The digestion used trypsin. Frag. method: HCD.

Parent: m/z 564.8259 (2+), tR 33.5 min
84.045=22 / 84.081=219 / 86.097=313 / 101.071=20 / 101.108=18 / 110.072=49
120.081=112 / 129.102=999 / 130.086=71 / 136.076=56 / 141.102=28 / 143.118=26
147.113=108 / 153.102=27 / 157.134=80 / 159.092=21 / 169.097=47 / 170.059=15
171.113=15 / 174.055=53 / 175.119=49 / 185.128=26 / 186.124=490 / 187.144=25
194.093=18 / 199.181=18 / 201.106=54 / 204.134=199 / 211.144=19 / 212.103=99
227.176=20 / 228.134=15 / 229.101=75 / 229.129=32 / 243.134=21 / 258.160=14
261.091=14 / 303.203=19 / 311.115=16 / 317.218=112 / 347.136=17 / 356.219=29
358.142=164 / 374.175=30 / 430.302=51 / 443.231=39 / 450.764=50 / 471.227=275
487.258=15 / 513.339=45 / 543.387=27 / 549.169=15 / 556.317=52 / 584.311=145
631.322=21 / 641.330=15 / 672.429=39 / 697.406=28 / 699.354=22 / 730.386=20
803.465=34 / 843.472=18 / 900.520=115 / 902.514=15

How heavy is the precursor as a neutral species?
M = (m/z − 1.00728) × 2 = 1127.637 Da.

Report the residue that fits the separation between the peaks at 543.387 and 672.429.
The difference is 129.042, which corresponds to glutamate (E), residue mass 129.043.

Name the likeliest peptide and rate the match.
[+43.0058]-GKPMELIIGK
Confidence in the match: almost certain, 99%

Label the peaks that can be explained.
129.10: y1-18
186.12: y2-18
86.10: immonium L/I
471.23: int(PMEL)
84.08: immonium K-17
204.13: y2
358.14: int(PME)
584.31: int(PMELI)
900.52: y8
317.22: y3
147.11: y1
212.10: b2-17
130.09: y1-17
556.32: precursor-17^2
430.30: y4
450.76: y8^2
672.43: y6
803.47: y7
229.13: b2
374.18: int(MEL)
356.22: int(ELI)
543.39: y5
84.05: immonium E-18
699.35: b6
101.11: immonium K
487.26: int(MELI)

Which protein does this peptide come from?
AH receptor-interacting protein (AIP, O00170), residues 57 to 66.

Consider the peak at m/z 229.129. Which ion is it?
The identity of the m/z 229.129 peak is b2: the first 2 residues (GK), charge 1+.

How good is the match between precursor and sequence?
The calculated m/z is 564.8259, so the error is 0.0 ppm.